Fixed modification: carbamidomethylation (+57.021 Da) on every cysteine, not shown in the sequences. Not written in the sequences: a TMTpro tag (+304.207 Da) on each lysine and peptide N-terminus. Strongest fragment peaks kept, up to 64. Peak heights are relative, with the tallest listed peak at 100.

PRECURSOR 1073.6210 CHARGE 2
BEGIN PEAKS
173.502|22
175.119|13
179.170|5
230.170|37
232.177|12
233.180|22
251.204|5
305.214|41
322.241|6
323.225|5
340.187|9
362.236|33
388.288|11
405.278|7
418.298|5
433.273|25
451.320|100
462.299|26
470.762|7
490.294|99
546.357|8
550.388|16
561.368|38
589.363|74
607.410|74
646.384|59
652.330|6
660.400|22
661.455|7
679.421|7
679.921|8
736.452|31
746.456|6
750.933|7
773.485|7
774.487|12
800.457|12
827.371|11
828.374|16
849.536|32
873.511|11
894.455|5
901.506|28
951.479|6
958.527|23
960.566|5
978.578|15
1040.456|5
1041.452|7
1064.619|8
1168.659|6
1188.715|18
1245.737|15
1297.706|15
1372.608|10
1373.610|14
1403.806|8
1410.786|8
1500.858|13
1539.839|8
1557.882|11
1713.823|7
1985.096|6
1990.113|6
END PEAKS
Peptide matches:
1. GQVGPGTGPLELEGVK (almost certain, 99%)
Modifications: only the fixed ones | Theoretical neutral mass: 2145.2291 Da | Error: -0.8 ppm | Cleavages seen: 14 of 15 | Stretches of unproven order: P9-L10
Labelled peaks: 305.21 (tag ion); 340.19 (int. PLE); 362.24 (b(1)); 451.32 (y(1)); 462.30 (a(2)); 490.29 (b(2)); 550.39 (y(2)); 561.37 (a(3)); 589.36 (b(3)); 607.41 (y(3)); 646.38 (b(4)); 736.45 (y(4)); 750.93 (y(12) 2+); 800.46 (b(6)); 849.54 (y(5)); 873.51 (a(7)); 901.51 (b(7)); 958.53 (b(8)); 960.57 (y(6)-H2O); 978.58 (y(6)); 1064.62 (prec-H2O 2+); 1168.66 (b(10)); 1188.72 (y(8)); 1245.74 (y(9)); 1297.71 (b(11)); 1403.81 (y(11)); 1410.79 (b(12)); 1500.86 (y(12)); 1539.84 (b(13)); 1557.88 (y(13))

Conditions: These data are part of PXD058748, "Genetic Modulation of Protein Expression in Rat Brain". Sample: Rattus norvegicus. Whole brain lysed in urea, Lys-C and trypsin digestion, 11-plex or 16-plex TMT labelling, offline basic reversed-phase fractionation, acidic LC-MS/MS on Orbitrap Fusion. Recorded for this sample: material: whole brain. The sample was digested using trypsin. Spectra were acquired by HCD fragmentation; the instrument was Orbitrap Fusion.